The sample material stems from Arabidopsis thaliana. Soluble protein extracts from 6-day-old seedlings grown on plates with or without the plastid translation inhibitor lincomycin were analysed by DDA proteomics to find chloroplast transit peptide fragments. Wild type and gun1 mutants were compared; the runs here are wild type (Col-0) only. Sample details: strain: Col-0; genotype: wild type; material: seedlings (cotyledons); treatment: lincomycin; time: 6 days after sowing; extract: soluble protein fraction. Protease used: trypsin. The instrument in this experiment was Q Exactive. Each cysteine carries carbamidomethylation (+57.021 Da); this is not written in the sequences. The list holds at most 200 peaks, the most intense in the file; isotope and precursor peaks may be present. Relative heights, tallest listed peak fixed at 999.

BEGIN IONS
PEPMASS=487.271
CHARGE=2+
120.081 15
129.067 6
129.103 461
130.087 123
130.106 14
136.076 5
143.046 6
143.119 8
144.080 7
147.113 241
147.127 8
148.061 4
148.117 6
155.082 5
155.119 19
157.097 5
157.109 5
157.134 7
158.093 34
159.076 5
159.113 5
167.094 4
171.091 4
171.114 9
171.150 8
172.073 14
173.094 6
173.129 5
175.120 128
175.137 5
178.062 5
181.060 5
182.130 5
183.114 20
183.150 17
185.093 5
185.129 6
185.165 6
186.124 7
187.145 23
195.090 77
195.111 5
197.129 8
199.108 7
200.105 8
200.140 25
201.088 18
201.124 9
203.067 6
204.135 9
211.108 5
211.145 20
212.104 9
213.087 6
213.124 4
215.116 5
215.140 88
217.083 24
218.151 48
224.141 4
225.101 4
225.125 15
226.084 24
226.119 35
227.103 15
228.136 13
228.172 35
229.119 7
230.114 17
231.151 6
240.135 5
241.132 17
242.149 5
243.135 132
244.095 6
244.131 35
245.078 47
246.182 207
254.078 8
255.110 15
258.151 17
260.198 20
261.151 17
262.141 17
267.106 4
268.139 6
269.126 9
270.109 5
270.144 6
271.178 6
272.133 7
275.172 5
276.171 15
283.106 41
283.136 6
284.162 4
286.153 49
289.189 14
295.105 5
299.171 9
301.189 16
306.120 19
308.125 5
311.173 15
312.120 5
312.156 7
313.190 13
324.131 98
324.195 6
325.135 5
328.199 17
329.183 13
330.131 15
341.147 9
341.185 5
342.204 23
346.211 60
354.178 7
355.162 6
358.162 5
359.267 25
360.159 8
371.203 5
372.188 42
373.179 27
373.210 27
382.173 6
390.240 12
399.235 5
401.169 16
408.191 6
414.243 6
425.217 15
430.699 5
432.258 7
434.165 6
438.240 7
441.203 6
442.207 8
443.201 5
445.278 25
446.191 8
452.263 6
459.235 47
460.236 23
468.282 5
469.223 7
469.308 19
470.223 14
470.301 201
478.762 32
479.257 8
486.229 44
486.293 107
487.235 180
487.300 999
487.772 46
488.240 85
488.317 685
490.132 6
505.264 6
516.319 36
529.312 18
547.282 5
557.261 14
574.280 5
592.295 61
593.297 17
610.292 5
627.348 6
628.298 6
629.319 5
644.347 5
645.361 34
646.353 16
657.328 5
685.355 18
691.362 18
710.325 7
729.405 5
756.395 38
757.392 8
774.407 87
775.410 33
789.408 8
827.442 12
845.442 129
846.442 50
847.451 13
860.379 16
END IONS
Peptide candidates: {"KAEEAVGAAK": 0.99}
Mods: none; Molecular formula: C41H72N12O15; Calculated mass: 972.5240 Da; Matched intensity: 27%; Backbone bonds with an ion: 9 of 9; Order taken from the database: none
Annotation:
* 129.103 = y(1)-H2O
* 130.087 = y(1)-NH3
* 130.106 = y(1)-H2O 13C
* 147.113 = y(1)
* 148.117 = y(1) 13C
* 182.130 = b(2)-H2O
* 183.114 = b(2)-NH3
* 200.105 = internal-GAA
* 200.140 = b(2)
* 201.124 = y(2)-NH3
* 218.151 = y(2)
* 228.136 = internal-AVG
* 271.178 = y(3)-H2O
* 289.189 = y(3)
* 299.171 = internal-AVGA
* 301.189 = a(3)
* 311.173 = b(3)-H2O
* 312.120 = internal-AEE-H2O
* 312.156 = b(3)-NH3
* 328.199 = y(4)-H2O
* 329.183 = b(3)
* 330.131 = internal-AEE
* 346.211 = y(4)
* 401.169 = internal-AEEA
* 441.203 = b(4)-NH3
* 445.278 = y(5)
* 478.762 = precursor-NH3(2+)
* 516.319 = y(6)
* 627.348 = y(7)-H2O
* 645.361 = y(7)
* 685.355 = b(7)
* 756.395 = b(8)
* 757.392 = b(8) 13C
* 774.407 = y(8)
* 775.410 = y(8) 13C
* 827.442 = b(9)
* 845.442 = y(9)
* 846.442 = y(9) 13C
* 847.451 = y(9) 13C2